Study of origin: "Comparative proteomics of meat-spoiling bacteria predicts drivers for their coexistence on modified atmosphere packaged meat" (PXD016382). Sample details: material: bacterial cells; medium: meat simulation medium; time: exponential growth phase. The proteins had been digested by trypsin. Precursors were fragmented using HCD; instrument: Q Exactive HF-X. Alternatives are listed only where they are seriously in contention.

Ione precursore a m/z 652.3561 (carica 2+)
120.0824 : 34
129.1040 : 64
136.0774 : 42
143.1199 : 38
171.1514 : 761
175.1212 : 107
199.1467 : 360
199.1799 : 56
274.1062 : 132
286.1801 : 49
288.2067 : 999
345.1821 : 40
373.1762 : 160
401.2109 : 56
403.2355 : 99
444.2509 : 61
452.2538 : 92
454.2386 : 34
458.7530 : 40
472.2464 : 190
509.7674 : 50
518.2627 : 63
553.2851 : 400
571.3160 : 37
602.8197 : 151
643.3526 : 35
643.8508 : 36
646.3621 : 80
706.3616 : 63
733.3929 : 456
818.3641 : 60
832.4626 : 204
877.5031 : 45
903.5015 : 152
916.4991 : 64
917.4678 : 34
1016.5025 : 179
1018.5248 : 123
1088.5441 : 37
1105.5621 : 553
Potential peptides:
* VVSDAVSKDDLR, confident, 99%
Mass error: +15.1 ppm
Backbone bonds with an ion: 11 of 11
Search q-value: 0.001
Source protein: PTS system mannose-specific EIIAB component (RAK27_14615, A0AAW9JTM5)
Order not shown by the fragments: none
Explained peaks:
171.15,a2+
175.12,y1+
199.15,b2+
274.11,int SDA
286.18,b3+
288.21,y2+
373.18,int VSDA
401.21,b4+
403.24,y3+
444.25,a5+
452.25,y8++
454.24,b5-H2O+
472.25,b5+
509.77,y9++
518.26,y4+
553.29,y10++
571.32,b6+
602.82,y11++
643.35,precursor-H2O++
643.85,precursor-H2O++ 13C
646.36,y5+
733.39,y6+
832.46,y7+
903.50,y8+
1016.50,b10+
1018.52,y9+
1088.54,y10-NH3+
1105.56,y10+